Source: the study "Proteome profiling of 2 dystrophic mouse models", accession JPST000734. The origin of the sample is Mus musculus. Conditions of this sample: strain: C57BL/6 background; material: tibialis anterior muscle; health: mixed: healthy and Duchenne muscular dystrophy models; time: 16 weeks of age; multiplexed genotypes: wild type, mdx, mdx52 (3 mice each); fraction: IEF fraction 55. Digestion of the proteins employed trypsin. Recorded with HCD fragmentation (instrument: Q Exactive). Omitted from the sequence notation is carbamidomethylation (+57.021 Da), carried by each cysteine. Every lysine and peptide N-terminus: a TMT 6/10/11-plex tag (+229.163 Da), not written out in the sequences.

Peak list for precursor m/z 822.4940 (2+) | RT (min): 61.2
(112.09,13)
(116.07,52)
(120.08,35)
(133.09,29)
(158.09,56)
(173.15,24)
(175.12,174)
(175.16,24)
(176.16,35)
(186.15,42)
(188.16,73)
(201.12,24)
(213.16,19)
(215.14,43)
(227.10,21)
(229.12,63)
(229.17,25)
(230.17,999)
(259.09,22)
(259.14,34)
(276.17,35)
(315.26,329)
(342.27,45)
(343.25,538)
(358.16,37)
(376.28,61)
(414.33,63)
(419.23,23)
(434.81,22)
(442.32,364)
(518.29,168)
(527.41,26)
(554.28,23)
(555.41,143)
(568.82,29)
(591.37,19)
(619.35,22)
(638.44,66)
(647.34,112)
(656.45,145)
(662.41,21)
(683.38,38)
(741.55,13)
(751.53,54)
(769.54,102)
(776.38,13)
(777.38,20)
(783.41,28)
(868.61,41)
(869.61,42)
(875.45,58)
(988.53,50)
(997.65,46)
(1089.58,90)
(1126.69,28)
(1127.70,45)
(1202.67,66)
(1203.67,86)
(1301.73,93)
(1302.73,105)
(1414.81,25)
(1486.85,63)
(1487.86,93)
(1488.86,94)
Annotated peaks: y1 = 175.12, y2 = 276.17, y3 = 419.23, y4 = 518.29, y5 = 647.34, y6 = 776.38, y7 = 875.45, y8 = 988.53, y9 = 1089.58, y10 = 1202.67, y11 = 1301.73, b1 = 343.25, b2 = 442.32, b3 = 555.41, b4 = 656.45, b5 = 769.54, b6 = 868.61, b7 = 997.65, b8 = 1126.69, y1-NH3 = 158.09, y2-NH3 = 259.14, b4-H2O = 638.44, b5-H2O = 751.53, a1 = 315.26, a2 = 414.33, a3 = 527.41, a5 = 741.55, int(VE-CO) = 201.12, int(VI) = 213.16, int(IT) = 215.14, int(VE) = 229.12, int(EE) = 259.09, int(VEE) = 358.16, immonium R-NH3 = 112.09, intact tag = 230.17, b6 iso1 = 869.61, y10 iso1 = 1203.67, y11 iso1 = 1302.73
Best match: IVITIVEEVE(+14.02)TR
Match confidence: 0.90
Mods: methylation on E10; Chemical formula: C71[13C]4H131N16[15N]O23; Calculated mass: 1642.9708 Da; Intensity explained: 81%; Bond coverage: 11 of 11; Taxon: Mus musculus; Measured neutral mass: 1642.973 Da; Stretches of unproven order: none